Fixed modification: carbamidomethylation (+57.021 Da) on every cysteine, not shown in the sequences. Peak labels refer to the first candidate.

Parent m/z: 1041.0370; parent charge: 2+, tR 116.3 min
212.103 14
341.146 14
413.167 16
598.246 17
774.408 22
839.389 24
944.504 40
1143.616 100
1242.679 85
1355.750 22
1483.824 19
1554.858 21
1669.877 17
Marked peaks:
- y7, 774.408
- y9, 944.504
- y11, 1143.616
- y12, 1242.679
- y13, 1355.750
- y14, 1483.824
- y15, 1554.858
- y16, 1669.877
- b2, 212.103
- b3, 341.146
- b6, 598.246
- b8, 839.389
- PEAD internal, 413.167
ID: NPEADAQLVAQGIAEQLSAR (probable)
Elemental formula: C87H145N27O32
Calculated mass: 2080.0549 Da
Explained intensity: 100%
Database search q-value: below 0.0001

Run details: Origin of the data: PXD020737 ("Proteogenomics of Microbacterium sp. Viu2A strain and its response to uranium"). Sample organism: Microbacterium sp. Experimental condition: strain: Viu2A. The digesting enzyme was trypsin. Tandem mass spectra were obtained on Q Exactive HF.